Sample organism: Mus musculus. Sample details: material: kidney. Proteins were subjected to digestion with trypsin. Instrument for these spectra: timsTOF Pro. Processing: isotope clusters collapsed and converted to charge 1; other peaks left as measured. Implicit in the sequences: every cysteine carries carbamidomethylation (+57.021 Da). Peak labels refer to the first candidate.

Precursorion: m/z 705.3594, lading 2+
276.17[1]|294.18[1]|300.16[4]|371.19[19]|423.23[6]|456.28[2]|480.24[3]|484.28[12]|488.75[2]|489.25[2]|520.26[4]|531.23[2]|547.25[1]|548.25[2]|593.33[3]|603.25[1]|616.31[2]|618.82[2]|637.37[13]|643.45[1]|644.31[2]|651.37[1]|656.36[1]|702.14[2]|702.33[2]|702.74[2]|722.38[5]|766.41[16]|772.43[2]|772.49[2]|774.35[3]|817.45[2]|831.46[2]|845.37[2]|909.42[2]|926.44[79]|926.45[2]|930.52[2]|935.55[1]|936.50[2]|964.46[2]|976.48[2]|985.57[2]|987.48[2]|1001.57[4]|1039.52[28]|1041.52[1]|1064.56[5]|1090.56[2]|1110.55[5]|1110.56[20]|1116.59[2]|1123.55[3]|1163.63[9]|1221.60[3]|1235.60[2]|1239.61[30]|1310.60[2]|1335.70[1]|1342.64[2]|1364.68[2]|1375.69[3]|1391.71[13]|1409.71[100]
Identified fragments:
y(2) +TR: 276.17
y(3) +F: 423.23
y(4) +K[hydroxyisobutyryl]: 637.37
y(5) +E: 766.41
y(6) +C: 926.44
y(7) +I: 1039.52
y(7)(2+): 520.26
y(8) +A: 1110.56
y(9) +E: 1239.61
b(3) +GLE: 300.16
b(4) +A: 371.19
b(5) +I: 484.28
b(6) +C: 644.31
b(8) +EK[hydroxyisobutyryl]: 987.48
b(10) +FT: 1235.60
y(9)-H2O: 1221.60
a(5): 456.28
a(6): 616.31
prec: 1409.71
Best candidate: GLEAICEK[hydroxyisobutyryl]FTR
Estimated probability: 90%
Also possible: none in contention
Modifications: hydroxyisobutyrylation on K8; Chemical formula: C61H100N16O20S; Calculated mass: 1408.7021 Da; Mass error: +1.6 ppm; Share of listed intensity explained: 75%; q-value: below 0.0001; Neutral mass: 1408.704 Da; Stretches of unproven order: G1-L2